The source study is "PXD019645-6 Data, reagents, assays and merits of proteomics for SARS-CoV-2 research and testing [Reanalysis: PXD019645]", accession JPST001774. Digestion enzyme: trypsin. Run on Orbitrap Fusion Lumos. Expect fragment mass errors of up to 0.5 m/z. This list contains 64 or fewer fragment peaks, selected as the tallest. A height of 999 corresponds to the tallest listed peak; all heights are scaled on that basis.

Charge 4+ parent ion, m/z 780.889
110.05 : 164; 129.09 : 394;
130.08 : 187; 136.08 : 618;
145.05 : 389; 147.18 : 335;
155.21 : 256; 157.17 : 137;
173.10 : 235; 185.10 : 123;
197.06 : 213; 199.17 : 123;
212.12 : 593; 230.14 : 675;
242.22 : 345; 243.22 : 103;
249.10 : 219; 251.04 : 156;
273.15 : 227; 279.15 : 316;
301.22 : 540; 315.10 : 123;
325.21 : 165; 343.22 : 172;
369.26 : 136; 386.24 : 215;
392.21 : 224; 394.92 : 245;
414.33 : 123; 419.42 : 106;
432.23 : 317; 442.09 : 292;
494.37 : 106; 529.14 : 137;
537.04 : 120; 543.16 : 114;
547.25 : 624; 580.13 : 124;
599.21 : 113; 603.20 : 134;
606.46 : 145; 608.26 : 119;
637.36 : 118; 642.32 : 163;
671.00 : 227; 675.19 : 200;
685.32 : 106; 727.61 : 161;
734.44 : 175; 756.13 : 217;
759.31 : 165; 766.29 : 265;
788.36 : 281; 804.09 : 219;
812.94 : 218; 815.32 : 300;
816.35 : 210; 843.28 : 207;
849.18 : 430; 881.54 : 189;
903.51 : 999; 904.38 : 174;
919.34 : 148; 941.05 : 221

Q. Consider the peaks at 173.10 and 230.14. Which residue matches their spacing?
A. The match is glycine (G): gap 57.04, residue mass 57.02.

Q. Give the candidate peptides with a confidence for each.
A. ATGALYDYVNKYHQEYMGLDLKDATLK, secure, 99%

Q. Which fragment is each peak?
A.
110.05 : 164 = imm. H; 129.09 : 394 = y(1)-H2O;
130.08 : 187 = ?; 136.08 : 618 = imm. Y;
145.05 : 389 = a(2); 147.18 : 335 = y(1);
155.21 : 256 = ?; 157.17 : 137 = ?;
173.10 : 235 = b(2); 185.10 : 123 = ?;
197.06 : 213 = ?; 199.17 : 123 = ?;
212.12 : 593 = b(3)-H2O; 230.14 : 675 = b(3);
242.22 : 345 = y(2)-H2O; 243.22 : 103 = ?;
249.10 : 219 = ?; 251.04 : 156 = ?;
273.15 : 227 = ?; 279.15 : 316 = ?;
301.22 : 540 = b(4); 315.10 : 123 = ?;
325.21 : 165 = ?; 343.22 : 172 = y(3)-H2O;
369.26 : 136 = ?; 386.24 : 215 = ?;
392.21 : 224 = ?; 394.92 : 245 = y(7)++;
414.33 : 123 = b(5); 419.42 : 106 = ?;
432.23 : 317 = y(4); 442.09 : 292 = ?;
494.37 : 106 = ?; 529.14 : 137 = ?;
537.04 : 120 = ?; 543.16 : 114 = ?;
547.25 : 624 = y(5); 580.13 : 124 = ?;
599.21 : 113 = ?; 603.20 : 134 = ?;
606.46 : 145 = ?; 608.26 : 119 = ?;
637.36 : 118 = ?; 642.32 : 163 = ?;
671.00 : 227 = ?; 675.19 : 200 = ?;
685.32 : 106 = y(17)+++; 727.61 : 161 = ?;
734.44 : 175 = ?; 756.13 : 217 = ?;
759.31 : 165 = ?; 766.29 : 265 = ?;
788.36 : 281 = y(7); 804.09 : 219 = b(14)-H2O++ or y(14)-H2O++;
812.94 : 218 = y(14)++ or b(14)++; 815.32 : 300 = ?;
816.35 : 210 = ?; 843.28 : 207 = ?;
849.18 : 430 = y(21)+++; 881.54 : 189 = y(15)++;
903.51 : 999 = y(8); 904.38 : 174 = y(8) 13C;
919.34 : 148 = ?; 941.05 : 221 = y(23)+++

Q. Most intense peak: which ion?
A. What appears at m/z 903.51 is y(8), namely the last 8 residues (DLKDATLK), charge 1+.

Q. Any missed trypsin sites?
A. 2 altogether: after K11 and K22.

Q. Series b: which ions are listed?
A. b2, b3, b4 and b5.

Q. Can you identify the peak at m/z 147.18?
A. You are looking at y(1) at m/z 147.18, which corresponds to the last residue (K), charge 1+.